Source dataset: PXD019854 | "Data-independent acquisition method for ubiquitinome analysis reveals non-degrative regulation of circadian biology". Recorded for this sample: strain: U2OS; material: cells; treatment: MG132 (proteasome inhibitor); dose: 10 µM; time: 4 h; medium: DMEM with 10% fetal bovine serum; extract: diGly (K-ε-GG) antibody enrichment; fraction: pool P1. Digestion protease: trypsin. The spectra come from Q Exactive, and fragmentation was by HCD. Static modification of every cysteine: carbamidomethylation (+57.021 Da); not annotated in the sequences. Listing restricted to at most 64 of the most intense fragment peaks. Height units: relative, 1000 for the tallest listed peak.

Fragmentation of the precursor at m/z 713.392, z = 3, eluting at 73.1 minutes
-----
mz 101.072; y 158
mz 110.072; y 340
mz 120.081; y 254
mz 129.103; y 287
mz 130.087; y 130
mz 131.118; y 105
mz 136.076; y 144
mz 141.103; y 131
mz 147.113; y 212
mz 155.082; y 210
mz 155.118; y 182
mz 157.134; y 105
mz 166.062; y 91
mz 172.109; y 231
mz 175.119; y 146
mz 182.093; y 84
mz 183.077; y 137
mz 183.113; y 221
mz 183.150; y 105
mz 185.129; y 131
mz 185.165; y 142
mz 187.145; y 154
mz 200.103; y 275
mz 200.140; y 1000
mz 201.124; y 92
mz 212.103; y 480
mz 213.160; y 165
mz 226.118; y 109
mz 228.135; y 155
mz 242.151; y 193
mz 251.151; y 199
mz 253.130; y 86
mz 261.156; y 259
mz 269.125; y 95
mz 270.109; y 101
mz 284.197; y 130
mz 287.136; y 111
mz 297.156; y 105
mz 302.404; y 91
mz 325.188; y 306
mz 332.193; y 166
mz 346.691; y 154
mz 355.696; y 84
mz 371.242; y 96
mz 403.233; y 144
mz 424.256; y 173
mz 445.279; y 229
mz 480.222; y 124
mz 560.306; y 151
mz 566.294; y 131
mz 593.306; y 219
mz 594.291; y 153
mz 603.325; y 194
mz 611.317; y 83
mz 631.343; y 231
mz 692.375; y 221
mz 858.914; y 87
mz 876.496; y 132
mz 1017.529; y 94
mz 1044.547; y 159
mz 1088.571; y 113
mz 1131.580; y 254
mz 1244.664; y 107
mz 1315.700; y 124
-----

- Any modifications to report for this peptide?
  Yep: a diglycine remnant of ubiquitin on K14.

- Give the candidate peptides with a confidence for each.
  1. QASPNIVIALSGNK[GG]ADLANK - 99%

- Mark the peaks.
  [(147.113, "y(1) +K"), (261.156, "y(2) +N"), (332.193, "y(3) +A"), (445.279, "y(4) +L"), (560.306, "y(5) +D"), (631.343, "y(6) +A"), (1044.547, "y(9) +GNK[GG]"), (1131.580, "y(10) +S"), (566.294, "y(10)²⁺"), (1244.664, "y(11) +L"), (1315.700, "y(12) +A"), (200.103, "b(2) +QA"), (287.136, "b(3) +S"), (611.317, "b(6) +PNI"), (129.103, "y(1)-H2O"), (130.087, "y(1)-NH3"), (182.093, "b(2)-H2O"), (183.077, "b(2)-NH3"), (269.125, "b(3)-H2O"), (270.109, "b(3)-NH3"), (480.222, "b(5)-H2O"), (593.306, "b(6)-H2O"), (594.291, "b(6)-NH3"), (692.375, "b(7)-H2O"), (876.496, "b(9)-H2O"), (101.072, "a(1)"), (172.109, "a(2)"), (284.197, "VIA internal"), (325.188, "PNI internal"), (424.256, "PNIV internal")]

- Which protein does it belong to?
  Ras-related protein Rab-5A (RAB5A, P20339), residues 121 to 140.

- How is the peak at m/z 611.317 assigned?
  m/z 611.317 is labelled b(6), which refers to the first 6 residues (QASPNI), charge 1+.

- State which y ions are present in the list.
  y1, y2, y3, y4, y5, y6, y9, y10, y11 and y12.

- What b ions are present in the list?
  b2, b3 and b6.